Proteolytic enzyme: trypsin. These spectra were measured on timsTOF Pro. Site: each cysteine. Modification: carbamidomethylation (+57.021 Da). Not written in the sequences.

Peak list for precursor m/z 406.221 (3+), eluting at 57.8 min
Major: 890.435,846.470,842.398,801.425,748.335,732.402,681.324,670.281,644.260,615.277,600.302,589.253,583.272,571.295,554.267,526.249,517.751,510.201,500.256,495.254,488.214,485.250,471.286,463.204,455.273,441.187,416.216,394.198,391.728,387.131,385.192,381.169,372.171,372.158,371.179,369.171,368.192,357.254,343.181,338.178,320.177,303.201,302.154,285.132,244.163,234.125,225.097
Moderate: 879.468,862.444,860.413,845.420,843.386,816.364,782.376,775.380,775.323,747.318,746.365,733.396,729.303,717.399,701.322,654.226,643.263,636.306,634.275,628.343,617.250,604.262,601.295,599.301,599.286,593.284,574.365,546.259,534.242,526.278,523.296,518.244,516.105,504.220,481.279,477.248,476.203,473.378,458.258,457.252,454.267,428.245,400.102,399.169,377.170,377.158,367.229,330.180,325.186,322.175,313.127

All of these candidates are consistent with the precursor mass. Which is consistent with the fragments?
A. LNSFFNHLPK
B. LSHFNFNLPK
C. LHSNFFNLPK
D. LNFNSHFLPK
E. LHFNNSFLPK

Result: B, LSHFNFNLPK.

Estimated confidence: 99%
Fragment matches: 234.13: b4-H2O++, 244.16: y2, 320.18: b3-H2O, 325.19: internal NLP, 338.18: b3, 357.25: y3, 454.27: y4-NH3, 457.25: a4, 471.29: y4, 485.25: b4, 500.26: y8-NH3++, 571.30: a5, 599.30: b5, 732.40: y6, 746.37: b6, 842.40: b7-H2O, 843.39: b7-NH3, 860.41: b7, 862.44: y7-NH3, 879.47: y7